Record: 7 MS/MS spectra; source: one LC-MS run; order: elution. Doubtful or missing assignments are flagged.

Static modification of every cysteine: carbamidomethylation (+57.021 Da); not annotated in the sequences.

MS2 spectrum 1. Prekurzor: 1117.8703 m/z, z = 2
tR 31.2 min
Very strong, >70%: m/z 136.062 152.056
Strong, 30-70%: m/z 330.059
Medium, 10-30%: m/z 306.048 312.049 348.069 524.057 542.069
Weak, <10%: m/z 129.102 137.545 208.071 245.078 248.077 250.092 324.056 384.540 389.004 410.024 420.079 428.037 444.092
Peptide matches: not identified

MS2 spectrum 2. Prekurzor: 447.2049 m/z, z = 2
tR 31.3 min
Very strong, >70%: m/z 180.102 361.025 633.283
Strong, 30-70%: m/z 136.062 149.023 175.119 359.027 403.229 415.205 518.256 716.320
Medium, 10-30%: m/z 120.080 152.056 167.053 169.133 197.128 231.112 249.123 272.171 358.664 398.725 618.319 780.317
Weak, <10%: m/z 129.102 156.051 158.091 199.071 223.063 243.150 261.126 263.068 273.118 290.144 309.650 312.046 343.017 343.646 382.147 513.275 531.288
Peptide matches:
1. LM[Oxidation]DDLDR - 98%
Calculated mass: 892.3960 Da
Error: -0.9 ppm
Annotation:
158.091  y1-NH3
175.119  y1
197.128  b2-CH4SO
261.126  b2
273.118  y2-NH3
290.144  y2
382.147  y6-NH3++
403.229  y3
415.205  precursor-CH4SO++
518.256  y4
633.283  y5
716.320  y6-CH4SO
780.317  y6

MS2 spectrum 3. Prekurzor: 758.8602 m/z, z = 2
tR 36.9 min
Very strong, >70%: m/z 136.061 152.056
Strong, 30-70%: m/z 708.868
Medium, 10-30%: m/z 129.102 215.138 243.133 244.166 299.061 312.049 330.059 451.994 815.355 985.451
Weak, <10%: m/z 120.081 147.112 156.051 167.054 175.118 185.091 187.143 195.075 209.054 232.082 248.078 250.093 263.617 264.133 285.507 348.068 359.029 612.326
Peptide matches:
1. IESTTGITTTTS[Phospho]PK - 65%
2. IESTTGITTT[Phospho]TSPK - 5%
3. IESTTGITTTT[Phospho]SPK - 5%
Too few site-determining ions to place the modification firmly.
Annotation for the leading candidate:
129.102  y1-H2O
147.112  y1
215.138  a2
243.133  b2
244.166  y2
815.355  y7
985.451  y9

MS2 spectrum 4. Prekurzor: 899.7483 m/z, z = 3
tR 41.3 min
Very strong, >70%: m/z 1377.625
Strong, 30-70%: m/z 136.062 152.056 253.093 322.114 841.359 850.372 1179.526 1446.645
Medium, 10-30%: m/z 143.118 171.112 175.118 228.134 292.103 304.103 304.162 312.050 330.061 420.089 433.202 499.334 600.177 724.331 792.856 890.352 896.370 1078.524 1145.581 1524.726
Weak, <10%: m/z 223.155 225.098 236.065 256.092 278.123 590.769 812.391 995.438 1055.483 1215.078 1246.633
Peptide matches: no peptide assigned

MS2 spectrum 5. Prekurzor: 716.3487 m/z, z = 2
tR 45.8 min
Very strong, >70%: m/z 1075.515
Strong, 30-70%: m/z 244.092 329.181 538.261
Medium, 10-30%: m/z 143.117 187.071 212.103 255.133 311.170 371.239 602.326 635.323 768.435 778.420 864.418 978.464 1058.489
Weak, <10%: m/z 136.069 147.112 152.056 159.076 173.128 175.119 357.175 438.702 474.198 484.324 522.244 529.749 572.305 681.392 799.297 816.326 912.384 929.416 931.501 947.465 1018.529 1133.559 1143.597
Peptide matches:
1. GEGLPNFDNNNIK - 95%
Calculated mass: 1430.6790 Da
Error: +2.7 ppm
Annotation:
147.112  y1
159.076  a2
187.071  b2
212.103  int PN
244.092  b3
329.181  a4
357.175  b4
474.198  int PNFD
529.749  y9-NH3++
538.261  y9++
602.326  y5
864.418  y7
978.464  y8
1058.489  y9-NH3
1075.515  y9

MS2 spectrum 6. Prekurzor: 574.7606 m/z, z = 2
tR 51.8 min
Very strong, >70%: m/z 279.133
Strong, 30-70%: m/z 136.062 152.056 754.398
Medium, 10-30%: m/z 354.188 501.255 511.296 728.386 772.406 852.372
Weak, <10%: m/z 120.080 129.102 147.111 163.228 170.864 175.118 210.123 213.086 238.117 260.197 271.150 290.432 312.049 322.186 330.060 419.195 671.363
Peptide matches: unidentified

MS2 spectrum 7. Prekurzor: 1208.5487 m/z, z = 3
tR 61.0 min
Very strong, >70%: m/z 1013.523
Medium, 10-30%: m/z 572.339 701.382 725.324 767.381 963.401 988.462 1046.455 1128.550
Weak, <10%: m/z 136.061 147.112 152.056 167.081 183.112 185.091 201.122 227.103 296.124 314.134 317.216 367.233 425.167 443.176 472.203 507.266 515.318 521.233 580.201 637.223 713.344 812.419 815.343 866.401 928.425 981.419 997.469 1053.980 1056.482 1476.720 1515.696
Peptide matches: no peptide assigned

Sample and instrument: The origin of the sample is Mus musculus. Digestion protease: trypsin. Instrument of acquisition: Q Exactive.